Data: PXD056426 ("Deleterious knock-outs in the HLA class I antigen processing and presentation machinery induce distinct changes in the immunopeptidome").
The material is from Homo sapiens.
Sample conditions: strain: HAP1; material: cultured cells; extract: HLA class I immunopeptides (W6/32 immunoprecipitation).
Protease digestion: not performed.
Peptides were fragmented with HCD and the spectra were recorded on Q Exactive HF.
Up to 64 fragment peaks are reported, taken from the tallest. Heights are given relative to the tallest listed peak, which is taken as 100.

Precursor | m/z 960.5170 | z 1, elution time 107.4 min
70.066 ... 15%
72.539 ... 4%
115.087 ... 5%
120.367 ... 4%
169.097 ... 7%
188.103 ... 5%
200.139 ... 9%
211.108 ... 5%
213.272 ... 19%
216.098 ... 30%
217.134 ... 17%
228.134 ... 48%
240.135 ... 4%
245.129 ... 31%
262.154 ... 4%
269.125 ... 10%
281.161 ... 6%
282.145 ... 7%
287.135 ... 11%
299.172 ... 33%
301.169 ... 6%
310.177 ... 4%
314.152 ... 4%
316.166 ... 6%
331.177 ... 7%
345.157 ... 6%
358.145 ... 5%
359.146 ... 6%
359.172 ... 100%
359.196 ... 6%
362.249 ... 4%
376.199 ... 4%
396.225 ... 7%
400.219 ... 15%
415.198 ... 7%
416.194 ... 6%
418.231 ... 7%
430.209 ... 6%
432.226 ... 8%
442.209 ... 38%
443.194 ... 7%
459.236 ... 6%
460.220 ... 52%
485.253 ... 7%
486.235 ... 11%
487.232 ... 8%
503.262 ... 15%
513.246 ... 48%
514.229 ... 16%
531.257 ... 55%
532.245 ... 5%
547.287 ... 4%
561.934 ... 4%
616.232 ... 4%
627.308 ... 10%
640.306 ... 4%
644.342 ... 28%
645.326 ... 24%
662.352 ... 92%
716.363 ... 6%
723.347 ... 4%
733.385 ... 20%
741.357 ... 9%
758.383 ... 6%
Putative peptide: NLAPFNTAL (confidence 98%)
Modifications: none; Molecular formula: C44H69N11O13; Calculated mass: 959.5076 Da; Precursor error: +2.2 ppm; Matched intensity: 58%; Bond coverage: 5 of 8; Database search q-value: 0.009; Organism: Homo sapiens
Marked peaks:
ion	m/z
immonium P	70.066
a2	200.139
b2	228.134
int. NTA-H2O	269.125
int. NTA	287.135
b3	299.172
int. APF	316.166
int. PFN	359.172
b4	396.225
y4-H2O	400.219
y4	418.231
int. APFN	430.209
int. PFNT	460.220
int. PFNTA	531.257
y5-H2O	547.287
b6-NH3	640.306
y6-H2O	644.342
y6-NH3	645.326
y6	662.352
y7-NH3	716.363
y7	733.385
b7-NH3	741.357
b7	758.383